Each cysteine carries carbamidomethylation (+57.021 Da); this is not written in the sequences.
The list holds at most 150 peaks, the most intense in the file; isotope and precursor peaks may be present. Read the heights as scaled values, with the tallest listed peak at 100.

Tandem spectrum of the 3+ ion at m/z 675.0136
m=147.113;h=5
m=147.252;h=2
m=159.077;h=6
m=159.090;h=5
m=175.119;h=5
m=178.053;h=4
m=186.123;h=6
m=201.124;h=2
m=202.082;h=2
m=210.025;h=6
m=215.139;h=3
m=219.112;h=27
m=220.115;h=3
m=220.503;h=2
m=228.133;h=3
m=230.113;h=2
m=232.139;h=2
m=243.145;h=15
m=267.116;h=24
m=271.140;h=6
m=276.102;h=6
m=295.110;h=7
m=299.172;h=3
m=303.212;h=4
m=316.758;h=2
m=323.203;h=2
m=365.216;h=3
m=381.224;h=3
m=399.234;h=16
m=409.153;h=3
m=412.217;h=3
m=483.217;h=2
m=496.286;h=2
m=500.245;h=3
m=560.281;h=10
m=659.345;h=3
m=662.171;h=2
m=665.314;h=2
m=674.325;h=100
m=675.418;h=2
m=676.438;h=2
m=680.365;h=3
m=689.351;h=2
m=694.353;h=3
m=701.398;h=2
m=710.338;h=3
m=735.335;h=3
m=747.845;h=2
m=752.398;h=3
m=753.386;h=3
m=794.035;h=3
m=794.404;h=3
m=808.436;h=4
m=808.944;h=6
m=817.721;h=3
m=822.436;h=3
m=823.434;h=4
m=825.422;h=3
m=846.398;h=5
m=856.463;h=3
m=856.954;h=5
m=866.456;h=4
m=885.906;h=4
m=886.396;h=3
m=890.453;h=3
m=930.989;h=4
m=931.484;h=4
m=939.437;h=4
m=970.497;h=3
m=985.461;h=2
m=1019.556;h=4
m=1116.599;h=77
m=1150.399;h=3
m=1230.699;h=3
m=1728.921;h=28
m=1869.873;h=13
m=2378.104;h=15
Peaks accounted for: 147.113 y1; 365.216 y3; 680.365 y6; 794.404 y7; 1019.556 y9; 1116.599 y10; 1728.921 y16; 295.110 b2; 409.153 b3; 856.463 y16-NH3++; 267.116 a2; 299.172 QGL internal
Putative peptide: YMNSQGLLPPKNSIDAFK
Match confidence: probable, 90%
Elemental formula: C91H143N23O27S | Calculated mass: 2022.0244 Da | Error: -2.7 ppm | Intensity explained: 30% | Cleavages seen: 8 of 17 | Measured neutral mass: 2022.019 Da | Order taken from the database: Y1-M2, S4-L8, P10-K11, S13-D15, A16-F17

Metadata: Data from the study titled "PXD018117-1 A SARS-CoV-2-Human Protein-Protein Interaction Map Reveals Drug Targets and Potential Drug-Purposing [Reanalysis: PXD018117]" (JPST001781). Enzyme: trypsin. Run on Q Exactive Plus.